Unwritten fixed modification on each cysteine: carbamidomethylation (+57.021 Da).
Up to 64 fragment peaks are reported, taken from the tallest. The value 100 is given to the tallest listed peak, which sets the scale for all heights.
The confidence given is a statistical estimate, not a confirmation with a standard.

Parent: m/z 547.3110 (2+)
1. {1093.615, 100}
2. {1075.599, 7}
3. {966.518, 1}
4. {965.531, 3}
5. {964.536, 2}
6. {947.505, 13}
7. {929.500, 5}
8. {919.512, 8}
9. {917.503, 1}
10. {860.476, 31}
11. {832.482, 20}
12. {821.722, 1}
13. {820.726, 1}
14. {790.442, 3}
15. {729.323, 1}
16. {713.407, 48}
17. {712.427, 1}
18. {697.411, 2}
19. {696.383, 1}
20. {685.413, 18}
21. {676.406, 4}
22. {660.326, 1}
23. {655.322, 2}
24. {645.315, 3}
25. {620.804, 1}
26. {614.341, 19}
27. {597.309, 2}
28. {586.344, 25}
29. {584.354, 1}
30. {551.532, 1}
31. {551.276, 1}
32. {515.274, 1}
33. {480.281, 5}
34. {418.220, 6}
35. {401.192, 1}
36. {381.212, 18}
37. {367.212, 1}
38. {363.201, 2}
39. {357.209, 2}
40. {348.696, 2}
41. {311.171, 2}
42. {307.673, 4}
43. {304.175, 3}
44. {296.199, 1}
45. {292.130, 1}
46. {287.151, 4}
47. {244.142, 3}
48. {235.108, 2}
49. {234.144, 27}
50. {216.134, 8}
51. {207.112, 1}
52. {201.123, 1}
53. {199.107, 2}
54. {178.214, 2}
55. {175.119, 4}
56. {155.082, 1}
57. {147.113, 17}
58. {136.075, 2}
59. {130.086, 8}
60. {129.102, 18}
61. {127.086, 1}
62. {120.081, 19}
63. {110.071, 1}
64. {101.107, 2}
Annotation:
147.113 y1
234.144 y2
381.212 y3
480.281 y4
676.406 y6
790.442 y7
304.175 b2
418.220 b3
515.274 b4
614.341 b5
307.673 b5(2+)
713.407 b6
357.209 b6(2+)
860.476 b7
947.505 b8
129.102 y1-H2O
130.086 y1-NH3
216.134 y2-H2O
363.201 y3-H2O
287.151 b2-NH3
401.192 b3-NH3
597.309 b5-NH3
696.383 b6-NH3
348.696 b6-NH3(2+)
929.500 b8-H2O
586.344 a5
685.413 a6
832.482 a7
919.512 a8
1093.615 p
207.112 internal-FS-CO
235.108 internal-FS
311.171 internal-NPV
101.107 immonium K
120.081 immonium F
Peptide candidates: {"FRNPVVFSK": "99%"}
Mods: none
Matched intensity: 90%
Cleavages seen: 7 of 8
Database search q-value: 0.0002
Measured neutral mass: 1092.607 Da
Order not fixed by the main ion series: F1-R2

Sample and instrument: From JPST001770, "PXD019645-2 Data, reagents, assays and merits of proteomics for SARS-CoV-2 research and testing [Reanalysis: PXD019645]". The peptides result from digestion with trypsin. Run on Orbitrap Fusion Lumos.